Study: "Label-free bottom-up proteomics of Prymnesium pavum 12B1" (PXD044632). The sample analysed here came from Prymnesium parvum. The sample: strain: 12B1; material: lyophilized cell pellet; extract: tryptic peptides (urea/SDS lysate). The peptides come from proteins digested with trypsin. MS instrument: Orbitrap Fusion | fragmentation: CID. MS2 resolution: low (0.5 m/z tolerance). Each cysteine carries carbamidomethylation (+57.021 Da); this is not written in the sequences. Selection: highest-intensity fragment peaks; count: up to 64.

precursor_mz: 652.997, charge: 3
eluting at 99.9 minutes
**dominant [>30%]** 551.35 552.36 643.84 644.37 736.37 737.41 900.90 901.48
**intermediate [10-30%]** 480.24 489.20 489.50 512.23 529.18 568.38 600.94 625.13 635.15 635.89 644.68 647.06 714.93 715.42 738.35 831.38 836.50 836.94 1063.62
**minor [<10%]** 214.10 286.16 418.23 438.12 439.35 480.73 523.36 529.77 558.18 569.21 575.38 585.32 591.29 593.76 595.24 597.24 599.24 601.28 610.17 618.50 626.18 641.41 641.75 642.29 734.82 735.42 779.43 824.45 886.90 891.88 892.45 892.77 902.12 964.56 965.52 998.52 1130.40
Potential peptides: {"GVENEIEQVKNDIAAEAK": "near certain, 99%"}
Chemical formula: C82H137N23O32
Monoisotopic mass: 1955.9800 Da
Explained intensity: 27%
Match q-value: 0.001
Measured neutral mass: 1955.969 Da
Peptide ends: one end was not made by the enzyme
Order not shown by the fragments: G1-V2, N11-I13, A15-K18
Labelled peaks: 418.23 [y4], 489.20 [y5], 831.38 [y8], 480.24 [y9++], 529.77 [y10++], 593.76 [y11++], 714.93 [y13++], 779.43 [y14++], 836.50 [y15++], 900.90 [y16++], 600.94 [y16+++], 286.16 [b3], 529.18 [b5], 642.29 [b6], 998.52 [b9], 734.82 [b13++], 512.23 [b5-NH3], 625.13 [b6-NH3], 647.06 [parent-H2O+++], 626.18 [b6-NH3 isotope]